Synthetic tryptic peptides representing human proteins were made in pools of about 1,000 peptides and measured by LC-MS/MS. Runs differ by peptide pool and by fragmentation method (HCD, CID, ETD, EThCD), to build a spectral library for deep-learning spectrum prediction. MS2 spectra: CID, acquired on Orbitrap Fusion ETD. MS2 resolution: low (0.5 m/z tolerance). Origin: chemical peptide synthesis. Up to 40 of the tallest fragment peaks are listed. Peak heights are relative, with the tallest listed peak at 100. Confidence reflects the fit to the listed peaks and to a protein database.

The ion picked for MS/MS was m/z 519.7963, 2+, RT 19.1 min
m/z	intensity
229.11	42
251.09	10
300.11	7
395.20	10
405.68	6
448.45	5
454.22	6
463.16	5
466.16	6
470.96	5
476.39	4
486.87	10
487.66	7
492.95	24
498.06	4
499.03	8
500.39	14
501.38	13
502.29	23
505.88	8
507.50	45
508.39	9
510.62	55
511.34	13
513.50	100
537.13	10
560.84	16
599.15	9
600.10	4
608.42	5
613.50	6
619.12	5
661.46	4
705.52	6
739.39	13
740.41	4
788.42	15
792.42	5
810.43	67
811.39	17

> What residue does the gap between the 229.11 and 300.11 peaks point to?
They sit 71.00 apart, and that matches alanine (A) (residue mass 71.04).

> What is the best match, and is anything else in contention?
LHHTHIAPL (firm)

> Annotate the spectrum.
229.11 = y2, 300.11 = y3, 788.42 = y7, 463.16 = y8^2, 251.09 = b2, 739.39 = b6, 810.43 = b7, 608.42 = b5-H2O, 792.42 = b7-H2O, 395.20 = y4-H2O or y7^2, 510.62 = prec-H2O^2, 740.41 = b6 iso1, 811.39 = b7 iso1

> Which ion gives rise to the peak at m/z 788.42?
Ion y7 is the peak at m/z 788.42: the last 7 residues (HTHIAPL), charge 1+.

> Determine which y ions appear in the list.
y2, y3, y7 and y8.